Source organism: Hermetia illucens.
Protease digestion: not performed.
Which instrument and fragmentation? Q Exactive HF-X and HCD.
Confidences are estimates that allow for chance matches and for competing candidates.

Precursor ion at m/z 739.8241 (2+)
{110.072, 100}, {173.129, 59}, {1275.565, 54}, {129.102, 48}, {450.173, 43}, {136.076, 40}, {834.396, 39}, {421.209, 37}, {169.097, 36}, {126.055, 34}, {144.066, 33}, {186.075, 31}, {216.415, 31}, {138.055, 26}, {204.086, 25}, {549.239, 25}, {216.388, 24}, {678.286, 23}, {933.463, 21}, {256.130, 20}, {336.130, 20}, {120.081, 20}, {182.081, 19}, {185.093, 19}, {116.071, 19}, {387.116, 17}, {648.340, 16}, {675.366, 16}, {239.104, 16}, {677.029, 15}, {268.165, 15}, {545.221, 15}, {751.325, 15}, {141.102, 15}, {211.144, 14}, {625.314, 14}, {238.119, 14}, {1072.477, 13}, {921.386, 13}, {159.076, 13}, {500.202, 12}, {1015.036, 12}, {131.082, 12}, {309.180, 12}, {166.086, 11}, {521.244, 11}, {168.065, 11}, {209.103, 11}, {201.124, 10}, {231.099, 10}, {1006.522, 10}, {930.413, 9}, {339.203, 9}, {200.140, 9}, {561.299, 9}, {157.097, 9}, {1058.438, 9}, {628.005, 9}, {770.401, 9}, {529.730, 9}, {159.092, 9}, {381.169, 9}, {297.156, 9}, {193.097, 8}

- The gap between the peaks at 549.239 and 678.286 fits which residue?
  The gap is 129.047, which matches glutamate (E), residue mass 129.043.

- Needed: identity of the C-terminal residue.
  F (phenylalanine).

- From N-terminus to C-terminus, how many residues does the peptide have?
  13 residues long.

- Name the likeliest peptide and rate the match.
  (pyro)-QSHNVEWGHPSAF
Conf.: confident

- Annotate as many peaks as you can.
  y1 = 166.086, y4 = 421.209, y8 = 930.413, b3 = 336.130, b4 = 450.173, b5 = 549.239, b6 = 678.286, b8 = 921.386, b9 = 1058.438, b9^2 = 529.730, a5 = 521.244, internal PSA-H2O = 238.119, internal PSA = 256.130, internal WGH = 381.169, Imm-H = 110.072, Imm-F = 120.081, Imm-W = 159.092

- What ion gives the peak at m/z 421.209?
  The ion y4 accounts for m/z 421.209: the last 4 residues (PSAF), charge 1+.

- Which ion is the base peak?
  The identity of the m/z 110.072 peak is Imm-H: the immonium ion of histidine.

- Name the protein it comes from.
  Salivary secreted peptide (HERILL_LOCUS8910, A0A7R8USA1), residues 22 to 34.